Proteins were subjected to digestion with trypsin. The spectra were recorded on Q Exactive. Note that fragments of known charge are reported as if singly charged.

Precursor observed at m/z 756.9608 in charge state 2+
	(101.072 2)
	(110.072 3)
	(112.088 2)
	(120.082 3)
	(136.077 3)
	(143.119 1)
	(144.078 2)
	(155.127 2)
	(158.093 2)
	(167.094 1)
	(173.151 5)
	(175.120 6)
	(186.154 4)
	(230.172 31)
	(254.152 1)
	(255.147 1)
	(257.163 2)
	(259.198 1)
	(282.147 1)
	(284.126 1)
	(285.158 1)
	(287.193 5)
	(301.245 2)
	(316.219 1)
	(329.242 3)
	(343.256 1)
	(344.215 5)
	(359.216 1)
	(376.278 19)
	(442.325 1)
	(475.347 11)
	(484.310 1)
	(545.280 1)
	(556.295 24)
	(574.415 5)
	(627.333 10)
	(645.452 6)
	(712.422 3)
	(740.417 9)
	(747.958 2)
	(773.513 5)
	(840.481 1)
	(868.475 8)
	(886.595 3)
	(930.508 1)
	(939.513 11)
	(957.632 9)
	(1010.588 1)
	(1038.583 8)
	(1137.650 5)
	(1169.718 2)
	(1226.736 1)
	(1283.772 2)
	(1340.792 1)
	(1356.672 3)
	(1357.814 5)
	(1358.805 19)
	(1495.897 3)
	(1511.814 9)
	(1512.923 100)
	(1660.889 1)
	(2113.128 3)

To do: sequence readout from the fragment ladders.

Precursor m/z = 756.9608, charge = 2+, neutral mass = 1511.907 Da.

y ions: C-terminus first, starting mass water plus a proton (19.018):
y1 376.278: +357.260 = K(+229.16)
y2 475.347: +99.069 = V
y3 574.415: +99.068 = V
y4 645.452: +71.037 = A
y5 773.513: +128.061 = Q
y6 886.595: +113.082 = L/I
y7 957.632: +71.037 = A
y9 1169.718: +212.086 = a gap that may be D + P (this step gives no order)
y10 1226.736: +57.018 = G
Gap between the last y ion and the whole peptide (MH+): 286.18 = G with the terminal +229.16

Start at 1.007 (a proton) and follow the b series from the N-terminus:
b1 287.193: +286.186 = G with the terminal +229.16
b2 344.215: +57.022 = G
b4 556.295: +212.080 = a gap that may be D + P (this step gives no order)
b5 627.333: +71.038 = A
b6 740.417: +113.084 = L/I
b7 868.475: +128.058 = Q
b8 939.513: +71.038 = A
b9 1038.583: +99.070 = V
b10 1137.650: +99.067 = V
How far from the last b ion to MH+ minus water? 357.25 = K(+229.16)

Combined: [TMT6plex]-GG[212.080]ALQAVVK[TMT6plex]. These steps give only the mass of each gap. L is written for L/I.

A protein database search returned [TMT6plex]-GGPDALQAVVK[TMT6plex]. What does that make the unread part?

- PD: calculated 212.080, observed 212.080
Peptide mass: 1511.908 Da (calculated).

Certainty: very high
Identified fragments:
1512.923,prec
230.172,cleaved tag
556.295,b4
376.278,y1
939.513,b8
475.347,y2
627.333,b5
740.417,b6
957.632,y7
868.475,b7
1038.583,b9
645.452,y4
574.415,y3
773.513,y5
1137.650,b10
344.215,b2
287.193,b1
712.422,a6
886.595,y6
747.958,prec-H2O²⁺
101.072,imm. Q
1169.718,y9
259.198,a1
316.219,a2
1010.588,a9
284.126,internal PDA
1226.736,y10
840.481,a7